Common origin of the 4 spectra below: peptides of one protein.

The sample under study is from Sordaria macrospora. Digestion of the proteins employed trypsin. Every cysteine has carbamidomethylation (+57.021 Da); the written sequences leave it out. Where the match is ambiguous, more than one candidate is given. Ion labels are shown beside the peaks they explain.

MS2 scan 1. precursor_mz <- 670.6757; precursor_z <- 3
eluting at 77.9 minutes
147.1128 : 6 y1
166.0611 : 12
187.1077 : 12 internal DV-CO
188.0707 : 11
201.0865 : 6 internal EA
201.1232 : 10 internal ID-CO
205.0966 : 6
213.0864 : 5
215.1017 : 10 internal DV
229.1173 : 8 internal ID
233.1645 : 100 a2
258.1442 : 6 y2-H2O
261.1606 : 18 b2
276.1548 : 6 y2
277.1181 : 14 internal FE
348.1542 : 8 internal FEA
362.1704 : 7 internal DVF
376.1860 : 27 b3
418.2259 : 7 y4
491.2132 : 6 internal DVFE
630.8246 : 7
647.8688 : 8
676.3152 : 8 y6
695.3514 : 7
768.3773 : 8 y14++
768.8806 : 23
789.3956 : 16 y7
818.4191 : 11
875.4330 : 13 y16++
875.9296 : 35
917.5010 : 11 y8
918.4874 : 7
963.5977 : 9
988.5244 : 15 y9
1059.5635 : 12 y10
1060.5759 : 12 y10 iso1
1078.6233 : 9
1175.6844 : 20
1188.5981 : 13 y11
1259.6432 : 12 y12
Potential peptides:
- FIDVFEAEAAKIEEAAEK | 99%

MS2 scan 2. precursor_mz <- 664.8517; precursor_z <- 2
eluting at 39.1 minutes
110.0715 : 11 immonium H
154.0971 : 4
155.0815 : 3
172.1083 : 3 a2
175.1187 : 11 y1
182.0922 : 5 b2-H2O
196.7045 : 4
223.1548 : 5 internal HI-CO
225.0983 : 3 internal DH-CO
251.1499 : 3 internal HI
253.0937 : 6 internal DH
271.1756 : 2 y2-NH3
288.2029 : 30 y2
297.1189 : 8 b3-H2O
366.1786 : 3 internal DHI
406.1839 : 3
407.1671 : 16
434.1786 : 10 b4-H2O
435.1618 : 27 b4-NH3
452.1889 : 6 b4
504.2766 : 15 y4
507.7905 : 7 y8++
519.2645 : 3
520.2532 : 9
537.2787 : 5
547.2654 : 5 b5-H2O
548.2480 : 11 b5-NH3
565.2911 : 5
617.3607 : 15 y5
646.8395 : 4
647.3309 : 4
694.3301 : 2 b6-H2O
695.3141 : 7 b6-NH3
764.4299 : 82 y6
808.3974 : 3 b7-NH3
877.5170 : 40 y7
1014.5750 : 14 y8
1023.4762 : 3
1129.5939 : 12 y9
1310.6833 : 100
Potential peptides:
- QADHIFISEIR | 99%

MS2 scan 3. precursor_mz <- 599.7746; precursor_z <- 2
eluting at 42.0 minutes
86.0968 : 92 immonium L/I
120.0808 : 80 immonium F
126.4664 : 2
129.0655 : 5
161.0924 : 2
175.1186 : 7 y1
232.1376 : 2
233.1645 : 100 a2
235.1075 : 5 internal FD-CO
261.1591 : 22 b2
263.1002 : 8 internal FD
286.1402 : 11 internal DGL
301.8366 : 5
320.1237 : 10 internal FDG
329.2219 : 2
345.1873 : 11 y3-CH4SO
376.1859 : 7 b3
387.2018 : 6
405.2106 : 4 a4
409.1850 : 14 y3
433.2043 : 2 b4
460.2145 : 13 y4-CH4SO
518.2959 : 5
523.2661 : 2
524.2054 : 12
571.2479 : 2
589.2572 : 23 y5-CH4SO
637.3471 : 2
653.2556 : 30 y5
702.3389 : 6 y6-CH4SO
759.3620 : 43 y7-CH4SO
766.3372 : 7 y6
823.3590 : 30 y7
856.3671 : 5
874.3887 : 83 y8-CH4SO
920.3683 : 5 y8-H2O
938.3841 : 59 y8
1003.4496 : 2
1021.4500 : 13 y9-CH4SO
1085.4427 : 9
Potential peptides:
- LFDGLEDSM[Oxidation]R | 99%

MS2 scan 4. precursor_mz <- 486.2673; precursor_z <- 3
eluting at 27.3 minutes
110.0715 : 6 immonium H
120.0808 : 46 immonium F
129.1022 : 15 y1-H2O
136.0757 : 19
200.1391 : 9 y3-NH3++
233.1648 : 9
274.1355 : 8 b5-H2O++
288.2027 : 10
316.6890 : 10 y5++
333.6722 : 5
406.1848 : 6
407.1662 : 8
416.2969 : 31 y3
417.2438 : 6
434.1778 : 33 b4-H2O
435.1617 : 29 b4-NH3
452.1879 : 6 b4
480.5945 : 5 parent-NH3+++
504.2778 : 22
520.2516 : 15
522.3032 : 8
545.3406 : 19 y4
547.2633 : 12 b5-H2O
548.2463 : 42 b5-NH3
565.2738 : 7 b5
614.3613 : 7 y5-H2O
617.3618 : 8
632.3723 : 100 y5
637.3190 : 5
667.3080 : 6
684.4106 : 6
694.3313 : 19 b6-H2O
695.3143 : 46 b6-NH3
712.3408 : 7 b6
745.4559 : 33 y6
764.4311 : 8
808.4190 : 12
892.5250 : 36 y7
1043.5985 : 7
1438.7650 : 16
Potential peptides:
- QADHIFISEIRK | 99%

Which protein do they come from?
GMP synthase [glutamine-hydrolyzing] (SMACR_09163, A0A8S8ZY63).

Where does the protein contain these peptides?
LFDGLEDSMR (133-142), FIDVFEAEAAKIEEAAEK (320-337), QADHIFISEIR (444-454), QADHIFISEIRK (444-455).

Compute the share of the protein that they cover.
7% (40 of 543 residues).